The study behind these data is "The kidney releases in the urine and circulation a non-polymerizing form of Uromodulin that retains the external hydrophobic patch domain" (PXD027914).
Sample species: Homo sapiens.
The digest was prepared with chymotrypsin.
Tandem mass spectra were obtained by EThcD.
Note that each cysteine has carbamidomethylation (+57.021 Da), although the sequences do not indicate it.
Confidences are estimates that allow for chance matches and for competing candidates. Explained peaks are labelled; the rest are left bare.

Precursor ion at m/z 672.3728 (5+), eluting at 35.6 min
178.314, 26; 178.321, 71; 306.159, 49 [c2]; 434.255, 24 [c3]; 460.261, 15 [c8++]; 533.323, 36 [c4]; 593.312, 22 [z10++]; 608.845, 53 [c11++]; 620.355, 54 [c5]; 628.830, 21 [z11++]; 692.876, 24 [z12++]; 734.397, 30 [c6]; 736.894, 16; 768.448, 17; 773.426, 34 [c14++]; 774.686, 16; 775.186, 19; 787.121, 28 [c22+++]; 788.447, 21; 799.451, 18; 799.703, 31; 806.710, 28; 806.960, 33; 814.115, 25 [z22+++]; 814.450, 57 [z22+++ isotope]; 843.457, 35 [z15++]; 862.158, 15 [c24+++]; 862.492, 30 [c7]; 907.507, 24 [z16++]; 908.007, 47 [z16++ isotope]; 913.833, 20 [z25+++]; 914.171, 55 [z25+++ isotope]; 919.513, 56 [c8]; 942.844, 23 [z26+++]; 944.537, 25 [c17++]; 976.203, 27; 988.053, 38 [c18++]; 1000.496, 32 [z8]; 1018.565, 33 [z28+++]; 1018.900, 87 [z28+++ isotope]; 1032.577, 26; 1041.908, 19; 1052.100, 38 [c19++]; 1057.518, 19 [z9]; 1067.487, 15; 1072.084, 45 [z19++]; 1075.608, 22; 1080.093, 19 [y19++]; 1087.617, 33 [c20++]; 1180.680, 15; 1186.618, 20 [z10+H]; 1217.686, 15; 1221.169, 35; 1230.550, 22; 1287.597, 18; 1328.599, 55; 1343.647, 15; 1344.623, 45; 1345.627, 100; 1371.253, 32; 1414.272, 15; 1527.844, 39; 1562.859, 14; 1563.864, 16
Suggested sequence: KCKVSNKGLPSSIEKTISKAKGQPREPQVY
Posterior probability: 99%
Modified residues: only the fixed ones | Calculated mass: 3356.8238 Da | Share of listed intensity explained: 58% | Bond coverage: 17 of 29 | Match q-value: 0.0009 | Protein's organism: Homo sapiens | Observed mass: 3356.828 Da